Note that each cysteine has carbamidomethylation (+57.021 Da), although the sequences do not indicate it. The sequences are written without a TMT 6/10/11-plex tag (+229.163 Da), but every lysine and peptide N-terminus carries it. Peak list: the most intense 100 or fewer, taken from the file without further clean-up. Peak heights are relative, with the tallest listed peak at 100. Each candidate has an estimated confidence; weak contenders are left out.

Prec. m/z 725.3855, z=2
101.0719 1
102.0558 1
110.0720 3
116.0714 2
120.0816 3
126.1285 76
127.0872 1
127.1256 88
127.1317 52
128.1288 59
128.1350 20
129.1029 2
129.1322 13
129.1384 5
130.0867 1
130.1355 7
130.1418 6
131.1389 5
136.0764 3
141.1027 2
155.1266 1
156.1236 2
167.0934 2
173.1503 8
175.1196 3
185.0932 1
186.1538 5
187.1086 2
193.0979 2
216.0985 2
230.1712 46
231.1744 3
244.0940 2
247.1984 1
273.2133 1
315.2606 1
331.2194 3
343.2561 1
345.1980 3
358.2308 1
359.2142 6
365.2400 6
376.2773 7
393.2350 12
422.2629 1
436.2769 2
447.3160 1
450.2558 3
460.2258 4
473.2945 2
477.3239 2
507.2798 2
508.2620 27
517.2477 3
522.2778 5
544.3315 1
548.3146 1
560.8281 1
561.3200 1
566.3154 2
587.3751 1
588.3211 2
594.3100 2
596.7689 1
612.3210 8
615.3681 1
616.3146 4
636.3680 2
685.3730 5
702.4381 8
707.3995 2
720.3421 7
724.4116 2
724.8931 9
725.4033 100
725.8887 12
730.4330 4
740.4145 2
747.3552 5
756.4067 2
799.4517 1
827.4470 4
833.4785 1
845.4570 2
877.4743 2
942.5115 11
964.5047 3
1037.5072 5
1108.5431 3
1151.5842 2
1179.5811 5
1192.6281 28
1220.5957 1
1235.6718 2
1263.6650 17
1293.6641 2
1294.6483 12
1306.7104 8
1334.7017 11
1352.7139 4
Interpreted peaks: 116.0714 y1, 126.1285 tag reporter, 127.1256 tag reporter, 127.1317 tag reporter, 128.1288 tag reporter, 128.1350 tag reporter, 129.1322 tag reporter, 129.1384 tag reporter, 130.1355 tag reporter, 130.1418 tag reporter, 131.1389 tag reporter, 136.0764 imm Y, 187.1086 y2, 230.1712 whole tag, 231.1744 whole tag+i, 365.2400 a1, 393.2350 b1, 508.2620 b2, 544.3315 int. KDA, 588.3211 int. DKD, 615.3681 int. KDAA, 685.3730 int. DPDK, 720.3421 b4, 730.4330 y5, 756.4067 int. PDKDA, 827.4470 y6-18, 845.4570 y6, 942.5115 y7, 1192.6281 b6, 1235.6718 a7, 1263.6650 b7, 1306.7104 a8, 1334.7017 b8
Best hit: YDPDKDAAP
Estimated probability: 99%
Elemental formula: C59[13C]8H102N12[15N]2O21; Monoisotopic mass: 1448.7553 Da; Mass error: +0.8 ppm; Bonds covered: 7 of 8; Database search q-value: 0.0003; From protein: Succinate dehydrogenase iron-sulfur subunit (sdhB, Q0K8G0)

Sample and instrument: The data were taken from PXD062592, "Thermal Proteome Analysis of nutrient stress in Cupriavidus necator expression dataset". This sample is of Cupriavidus necator H16 origin. Sample conditions: strain: H16; material: cells. Digest: trypsin. The measurements were made on Q Exactive. Where isotope peaks gave a fragment's charge, it was converted to its singly charged m/z.